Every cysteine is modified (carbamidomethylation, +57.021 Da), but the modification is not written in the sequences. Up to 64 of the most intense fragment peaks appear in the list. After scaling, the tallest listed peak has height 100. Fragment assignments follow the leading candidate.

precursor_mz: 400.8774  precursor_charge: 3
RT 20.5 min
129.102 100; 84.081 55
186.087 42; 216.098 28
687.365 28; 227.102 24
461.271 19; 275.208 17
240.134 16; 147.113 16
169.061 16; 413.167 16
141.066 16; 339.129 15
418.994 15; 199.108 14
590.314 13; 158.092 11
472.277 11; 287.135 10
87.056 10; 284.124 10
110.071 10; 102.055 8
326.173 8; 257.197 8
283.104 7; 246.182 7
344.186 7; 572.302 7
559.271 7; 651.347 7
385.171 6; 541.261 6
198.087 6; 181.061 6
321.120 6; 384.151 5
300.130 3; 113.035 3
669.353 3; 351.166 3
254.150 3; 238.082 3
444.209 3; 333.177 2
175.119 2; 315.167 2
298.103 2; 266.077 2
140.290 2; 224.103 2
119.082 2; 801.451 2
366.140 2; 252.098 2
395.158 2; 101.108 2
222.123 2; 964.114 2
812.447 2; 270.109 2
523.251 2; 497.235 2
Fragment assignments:
ion	m/z
y1	147.113
y2	275.208
y4	461.271
y5	590.314
y6	687.365
y6^2	344.186
b2	216.098
b3	287.135
y1-H2O	129.102
y2-H2O	257.197
y5-H2O	572.302
y6-H2O	669.353
b2-H2O	198.087
b3-NH3	270.109
b4-NH3	384.151
b5-NH3	497.235
internal PEG	284.124
internal NAN	300.130
internal GEK	315.167
internal PEGE	413.167
internal EGEK	444.209
internal PEGEK	541.261
immonium K-NH3	84.081
immonium N	87.056
immonium K	101.108
immonium E	102.055
Call: TNANLPEGEKK
Confidence: very strong, 99%
Alternative assignments: n/a
Modifications: none
Mass error: -3.5 ppm
Explained intensity: 57%
Backbone bonds with an ion: 7 of 10
Protein: Threonine synthase (THR4, P16120)
Species: Saccharomyces cerevisiae
Precursor neutral mass: 1199.610 Da
Order not shown by the fragments: T1-N2, N4-L5, G8-E9

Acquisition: This one is from Saccharomyces cerevisiae. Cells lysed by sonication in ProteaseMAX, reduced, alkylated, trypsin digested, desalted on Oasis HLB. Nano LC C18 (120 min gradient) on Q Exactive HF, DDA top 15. Conditions of this sample: medium: YPD. Digestion of the proteins employed trypsin. Run on Q Exactive HF.